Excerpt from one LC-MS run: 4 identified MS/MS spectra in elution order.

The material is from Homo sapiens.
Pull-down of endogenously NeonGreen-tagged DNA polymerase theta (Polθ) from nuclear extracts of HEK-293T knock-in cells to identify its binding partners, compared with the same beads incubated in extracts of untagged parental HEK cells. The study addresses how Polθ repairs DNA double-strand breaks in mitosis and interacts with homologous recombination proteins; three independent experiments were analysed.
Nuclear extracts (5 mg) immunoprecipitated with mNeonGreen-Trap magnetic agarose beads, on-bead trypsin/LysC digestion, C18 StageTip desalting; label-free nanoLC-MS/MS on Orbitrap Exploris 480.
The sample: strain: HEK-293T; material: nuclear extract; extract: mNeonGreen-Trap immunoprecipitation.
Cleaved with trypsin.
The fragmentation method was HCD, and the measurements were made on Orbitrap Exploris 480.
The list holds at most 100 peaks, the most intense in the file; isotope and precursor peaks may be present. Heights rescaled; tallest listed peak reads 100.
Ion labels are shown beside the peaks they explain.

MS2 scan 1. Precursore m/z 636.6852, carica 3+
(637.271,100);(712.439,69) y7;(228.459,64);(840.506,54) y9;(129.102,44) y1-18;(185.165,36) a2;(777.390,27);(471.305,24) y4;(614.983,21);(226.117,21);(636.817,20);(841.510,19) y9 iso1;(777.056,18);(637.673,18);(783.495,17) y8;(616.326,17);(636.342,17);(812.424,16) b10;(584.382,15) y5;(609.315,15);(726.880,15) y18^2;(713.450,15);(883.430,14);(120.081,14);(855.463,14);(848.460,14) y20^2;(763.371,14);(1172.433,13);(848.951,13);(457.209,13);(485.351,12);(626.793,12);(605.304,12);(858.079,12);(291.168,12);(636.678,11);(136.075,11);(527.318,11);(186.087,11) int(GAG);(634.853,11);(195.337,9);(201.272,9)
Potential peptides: {"VIDKGAGGGGAGQGAGALARPK": "probable, 90%"}
Formula: C80H138N28O26
Backbone bonds with an ion: 8 of 21

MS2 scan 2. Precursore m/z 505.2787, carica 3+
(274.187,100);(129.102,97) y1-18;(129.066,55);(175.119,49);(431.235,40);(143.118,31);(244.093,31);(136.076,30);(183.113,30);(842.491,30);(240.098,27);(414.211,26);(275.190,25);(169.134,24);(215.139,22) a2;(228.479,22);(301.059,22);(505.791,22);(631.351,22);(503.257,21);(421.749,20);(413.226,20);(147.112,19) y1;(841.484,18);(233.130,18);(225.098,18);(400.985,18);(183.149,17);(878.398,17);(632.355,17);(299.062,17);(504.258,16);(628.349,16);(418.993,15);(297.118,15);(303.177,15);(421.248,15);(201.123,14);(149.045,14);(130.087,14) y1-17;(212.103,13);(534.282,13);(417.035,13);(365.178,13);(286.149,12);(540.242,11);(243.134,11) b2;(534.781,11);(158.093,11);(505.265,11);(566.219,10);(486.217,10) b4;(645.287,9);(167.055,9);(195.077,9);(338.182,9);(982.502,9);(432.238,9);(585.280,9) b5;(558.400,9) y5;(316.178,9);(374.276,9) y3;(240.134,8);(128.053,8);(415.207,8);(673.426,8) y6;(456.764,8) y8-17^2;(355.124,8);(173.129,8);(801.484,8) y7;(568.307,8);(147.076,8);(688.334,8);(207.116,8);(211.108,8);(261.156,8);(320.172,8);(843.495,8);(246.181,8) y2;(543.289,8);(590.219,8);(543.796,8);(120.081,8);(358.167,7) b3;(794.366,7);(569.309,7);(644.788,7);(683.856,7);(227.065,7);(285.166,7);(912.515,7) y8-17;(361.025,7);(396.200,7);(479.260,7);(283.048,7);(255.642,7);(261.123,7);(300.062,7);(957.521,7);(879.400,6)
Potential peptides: {"LEDQVQQDAIKVK": "probable, 90%"}
Formula: C65H112N18O23
Backbone bonds with an ion: 10 of 12

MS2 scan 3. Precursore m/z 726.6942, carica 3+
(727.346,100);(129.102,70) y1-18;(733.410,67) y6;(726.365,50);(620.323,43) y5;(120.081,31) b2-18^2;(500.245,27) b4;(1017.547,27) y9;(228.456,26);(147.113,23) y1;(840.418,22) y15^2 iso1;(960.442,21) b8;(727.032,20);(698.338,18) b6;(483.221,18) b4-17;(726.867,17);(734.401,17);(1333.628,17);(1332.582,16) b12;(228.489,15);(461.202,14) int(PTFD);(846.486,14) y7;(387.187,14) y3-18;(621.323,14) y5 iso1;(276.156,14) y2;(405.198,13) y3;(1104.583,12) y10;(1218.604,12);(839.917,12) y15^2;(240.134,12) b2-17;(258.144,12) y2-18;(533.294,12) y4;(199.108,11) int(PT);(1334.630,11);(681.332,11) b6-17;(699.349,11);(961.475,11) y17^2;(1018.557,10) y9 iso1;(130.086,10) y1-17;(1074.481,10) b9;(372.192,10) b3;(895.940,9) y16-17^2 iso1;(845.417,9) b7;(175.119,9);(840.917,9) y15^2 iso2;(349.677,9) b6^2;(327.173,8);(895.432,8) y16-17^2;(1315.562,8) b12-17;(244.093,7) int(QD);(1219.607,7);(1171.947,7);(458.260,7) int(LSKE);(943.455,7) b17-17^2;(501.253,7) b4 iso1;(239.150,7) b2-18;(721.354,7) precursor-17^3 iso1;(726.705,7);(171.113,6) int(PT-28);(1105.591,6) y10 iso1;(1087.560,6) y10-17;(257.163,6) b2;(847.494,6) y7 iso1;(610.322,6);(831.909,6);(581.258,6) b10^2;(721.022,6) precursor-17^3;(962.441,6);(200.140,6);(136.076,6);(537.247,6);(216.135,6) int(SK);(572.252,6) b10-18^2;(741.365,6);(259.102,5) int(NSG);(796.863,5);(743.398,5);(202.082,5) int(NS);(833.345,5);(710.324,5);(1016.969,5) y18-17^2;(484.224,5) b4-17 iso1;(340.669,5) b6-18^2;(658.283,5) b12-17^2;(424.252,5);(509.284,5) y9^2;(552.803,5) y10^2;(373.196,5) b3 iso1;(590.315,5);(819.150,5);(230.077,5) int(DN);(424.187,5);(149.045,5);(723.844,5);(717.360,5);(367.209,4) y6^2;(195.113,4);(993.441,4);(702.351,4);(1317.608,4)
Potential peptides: {"KQDQPTFDNSGNILSKEEK": "secure, 99%"}
Formula: C92H148N26O35
Backbone bonds with an ion: 15 of 18

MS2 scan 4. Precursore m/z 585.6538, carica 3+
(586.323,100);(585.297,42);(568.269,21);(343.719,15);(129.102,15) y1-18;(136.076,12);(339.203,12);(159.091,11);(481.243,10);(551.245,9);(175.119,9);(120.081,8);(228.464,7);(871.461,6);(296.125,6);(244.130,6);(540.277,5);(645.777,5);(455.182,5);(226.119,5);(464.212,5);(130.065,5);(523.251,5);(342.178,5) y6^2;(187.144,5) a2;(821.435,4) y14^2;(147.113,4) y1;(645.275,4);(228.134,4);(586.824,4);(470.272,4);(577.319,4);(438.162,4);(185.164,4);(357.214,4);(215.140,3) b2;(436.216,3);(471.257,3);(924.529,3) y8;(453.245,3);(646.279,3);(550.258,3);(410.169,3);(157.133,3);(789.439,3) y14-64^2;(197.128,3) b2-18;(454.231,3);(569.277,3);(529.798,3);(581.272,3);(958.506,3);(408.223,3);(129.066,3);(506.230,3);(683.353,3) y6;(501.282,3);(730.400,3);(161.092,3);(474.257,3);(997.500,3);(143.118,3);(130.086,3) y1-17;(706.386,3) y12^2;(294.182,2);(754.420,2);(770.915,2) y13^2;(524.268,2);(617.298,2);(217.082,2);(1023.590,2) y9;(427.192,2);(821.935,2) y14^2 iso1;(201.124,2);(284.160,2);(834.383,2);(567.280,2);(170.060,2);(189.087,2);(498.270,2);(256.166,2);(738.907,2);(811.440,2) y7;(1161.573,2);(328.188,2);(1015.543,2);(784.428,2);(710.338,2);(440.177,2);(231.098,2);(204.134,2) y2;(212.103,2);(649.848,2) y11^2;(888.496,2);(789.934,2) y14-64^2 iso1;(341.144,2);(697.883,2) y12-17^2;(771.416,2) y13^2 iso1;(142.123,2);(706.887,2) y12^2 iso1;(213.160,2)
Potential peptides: {"ITELM(+15.99)QVLKDLNHGK": "probable, 90%"}
Formula: C76H131N21O24S
Backbone bonds with an ion: 10 of 14